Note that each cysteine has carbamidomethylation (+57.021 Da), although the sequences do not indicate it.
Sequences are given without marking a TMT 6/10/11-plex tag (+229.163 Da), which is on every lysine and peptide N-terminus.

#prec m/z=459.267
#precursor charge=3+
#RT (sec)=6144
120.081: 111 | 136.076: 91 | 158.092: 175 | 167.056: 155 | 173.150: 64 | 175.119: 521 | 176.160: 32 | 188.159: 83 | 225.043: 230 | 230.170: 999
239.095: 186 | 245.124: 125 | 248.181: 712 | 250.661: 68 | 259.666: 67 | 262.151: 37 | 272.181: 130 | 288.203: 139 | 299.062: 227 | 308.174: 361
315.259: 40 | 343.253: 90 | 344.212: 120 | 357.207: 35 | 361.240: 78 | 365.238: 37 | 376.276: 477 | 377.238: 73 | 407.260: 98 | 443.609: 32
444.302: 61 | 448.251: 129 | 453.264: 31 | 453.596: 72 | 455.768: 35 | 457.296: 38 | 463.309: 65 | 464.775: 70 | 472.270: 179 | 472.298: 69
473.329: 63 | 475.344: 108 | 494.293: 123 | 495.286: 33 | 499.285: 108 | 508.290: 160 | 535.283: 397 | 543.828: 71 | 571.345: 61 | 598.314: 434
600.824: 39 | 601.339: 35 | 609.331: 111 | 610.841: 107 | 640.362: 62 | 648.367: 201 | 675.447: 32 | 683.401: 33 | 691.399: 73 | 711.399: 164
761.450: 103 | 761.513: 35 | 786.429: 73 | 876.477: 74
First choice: NRDLLSSVSR 99%
Theoretical neutral mass: 1374.7782 Da; Cleavages seen: 9 of 9; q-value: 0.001; Protein: Annexin A7 (ANXA7, P20073); Protein positions: 388-397; Species: Homo sapiens
Explained peaks:
- y1-NH3, 158.092
- y1, 175.119
- tag ion, 230.170
- y2-NH3, 245.124
- b2++, 250.661
- y2, 262.151
- b3++, 308.174
- b1, 344.212
- y4, 448.251
- precursor-H2O+++, 453.264
- b6-H2O++, 455.768
- b6++, 464.775
- b7-H2O++, 499.285
- b7++, 508.290
- y5, 535.283
- b3-NH3, 598.314
- b9++, 601.339
- y6, 648.367
- b4-NH3, 711.399
- y7, 761.450
- y8, 876.477

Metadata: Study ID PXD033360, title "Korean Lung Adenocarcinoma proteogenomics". Sample: Homo sapiens. Sample details: material: lung tissue; clinical group: never-smoker lung adenocarcinoma without EGFR or ALK alteration; extract: tryptic peptides, high-pH reversed-phase fraction, global proteome; fraction: 19. Digested with trypsin. Which instrument and fragmentation? Q Exactive and HCD.